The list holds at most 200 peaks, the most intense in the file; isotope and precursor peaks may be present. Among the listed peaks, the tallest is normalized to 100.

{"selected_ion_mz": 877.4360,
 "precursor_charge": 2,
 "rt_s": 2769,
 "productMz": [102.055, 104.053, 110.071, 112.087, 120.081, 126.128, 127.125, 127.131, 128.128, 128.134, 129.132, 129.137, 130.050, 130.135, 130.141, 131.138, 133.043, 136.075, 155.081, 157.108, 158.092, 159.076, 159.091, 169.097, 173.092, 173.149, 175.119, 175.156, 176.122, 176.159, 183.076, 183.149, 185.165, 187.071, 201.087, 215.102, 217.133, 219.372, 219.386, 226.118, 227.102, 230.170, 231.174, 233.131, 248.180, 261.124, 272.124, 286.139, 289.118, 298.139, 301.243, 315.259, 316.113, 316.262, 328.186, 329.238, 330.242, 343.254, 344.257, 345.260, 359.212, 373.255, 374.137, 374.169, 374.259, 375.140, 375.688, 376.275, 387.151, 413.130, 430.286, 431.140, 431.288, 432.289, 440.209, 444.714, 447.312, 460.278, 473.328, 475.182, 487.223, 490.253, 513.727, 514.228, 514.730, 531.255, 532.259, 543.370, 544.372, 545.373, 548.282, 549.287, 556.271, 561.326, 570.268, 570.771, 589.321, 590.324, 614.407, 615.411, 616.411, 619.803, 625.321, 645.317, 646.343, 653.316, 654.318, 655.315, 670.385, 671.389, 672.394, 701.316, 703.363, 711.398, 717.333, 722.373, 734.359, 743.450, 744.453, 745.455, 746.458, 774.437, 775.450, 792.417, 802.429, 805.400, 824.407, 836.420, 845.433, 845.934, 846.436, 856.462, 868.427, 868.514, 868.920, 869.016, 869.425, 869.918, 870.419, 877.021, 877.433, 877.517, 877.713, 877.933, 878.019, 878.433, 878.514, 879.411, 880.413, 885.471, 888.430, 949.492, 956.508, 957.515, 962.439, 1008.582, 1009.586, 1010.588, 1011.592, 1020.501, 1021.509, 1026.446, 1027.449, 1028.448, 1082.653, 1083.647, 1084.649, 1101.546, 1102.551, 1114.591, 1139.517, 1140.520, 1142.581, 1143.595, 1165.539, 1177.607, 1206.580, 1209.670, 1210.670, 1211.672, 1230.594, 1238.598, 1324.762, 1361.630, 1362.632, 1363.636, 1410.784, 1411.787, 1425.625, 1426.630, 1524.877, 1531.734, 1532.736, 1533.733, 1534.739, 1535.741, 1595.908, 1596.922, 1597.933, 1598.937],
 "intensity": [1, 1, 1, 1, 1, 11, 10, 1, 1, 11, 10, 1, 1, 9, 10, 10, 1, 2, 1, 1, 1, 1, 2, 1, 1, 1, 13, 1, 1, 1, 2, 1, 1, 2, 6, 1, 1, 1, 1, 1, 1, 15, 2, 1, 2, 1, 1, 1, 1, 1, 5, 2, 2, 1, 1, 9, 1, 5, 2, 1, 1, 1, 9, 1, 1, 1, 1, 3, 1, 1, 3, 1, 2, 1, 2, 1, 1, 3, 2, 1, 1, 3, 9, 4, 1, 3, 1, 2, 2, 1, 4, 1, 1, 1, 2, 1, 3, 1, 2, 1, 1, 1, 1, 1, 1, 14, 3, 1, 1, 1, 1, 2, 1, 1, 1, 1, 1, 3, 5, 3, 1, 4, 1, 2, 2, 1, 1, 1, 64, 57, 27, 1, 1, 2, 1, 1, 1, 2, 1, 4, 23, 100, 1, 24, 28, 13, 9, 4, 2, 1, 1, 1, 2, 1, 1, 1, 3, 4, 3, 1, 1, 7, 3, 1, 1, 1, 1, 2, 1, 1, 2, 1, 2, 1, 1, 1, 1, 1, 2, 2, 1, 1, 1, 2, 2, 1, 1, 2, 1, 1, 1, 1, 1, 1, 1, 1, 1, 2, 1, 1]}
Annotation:
  175.119 y1
  548.282 y4
  734.359 y5
  805.400 y6
  1165.539 y10
  1425.625 y12
  329.238 b1
  460.278 b2
  589.321 b3
  646.343 b4
  703.363 b5
  802.429 b6
  1020.501 b8
  1206.580 b9
  157.108 y1-H2O
  158.092 y1-NH3
  531.255 y4-NH3
  717.333 y5-NH3
  888.430 y7-CH4SO
  1101.546 y10-CH4SO
  1230.594 y11-CH4SO
  1361.630 y12-CH4SO
  885.471 b7-CH4SO
  956.508 b8-CH4SO
  1142.581 b9-CH4SO
  301.243 a1
  561.326 a3
  774.437 a6
  845.433 parent-CH4SO++
  868.427 parent-H2O++
  877.433 parent++
  102.055 immonium E
  104.053 immonium M
  112.087 immonium R-NH3
  120.081 immonium F
  159.091 immonium W
  230.170 cleaved tag
  126.128 reporter ion
  127.125 reporter ion
  127.131 reporter ion
  128.128 reporter ion
  128.134 reporter ion
  129.132 reporter ion
  129.137 reporter ion
  130.135 reporter ion
  130.141 reporter ion
  131.138 reporter ion
  176.122 y1 13C
  231.174 cleaved tag 13C
  330.242 b1 13C
  532.259 y4-NH3 13C
  549.287 y4 13C
  590.324 b3 13C
  845.934 parent-CH4SO++ 13C
  846.436 parent-CH4SO++ 13C2
  877.933 parent++ 13C
  878.433 parent++ 13C2
  957.515 b8-CH4SO 13C
  1021.509 b8 13C
  1102.551 y10-CH4SO 13C
  1362.632 y12-CH4SO 13C
  1363.636 y12-CH4SO 13C2
  1426.630 y12 13C
Matches:
1) (tmt)-VMEGGVM(ox)AWPFER (0.99)
Modified residues: a TMT 6/10/11-plex tag on the N-terminus and oxidation on M7; Elemental formula: C76[13C]4H121N18[15N]O21S2; Calculated mass: 1752.8530 Da; Precursor mass error: +2.5 ppm; Intensity explained: 51%; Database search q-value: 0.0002; Observed mass: 1752.857 Da

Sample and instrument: Source organism: Oceanidesulfovibrio marinus. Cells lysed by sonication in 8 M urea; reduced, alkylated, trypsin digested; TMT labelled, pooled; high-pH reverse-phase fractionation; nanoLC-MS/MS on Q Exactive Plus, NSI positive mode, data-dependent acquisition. Recorded for this sample: run type: fraction series; strain: CS1; material: cells. Digestion: trypsin. The instrument in this experiment was Q Exactive Plus; ions were fragmented by HCD.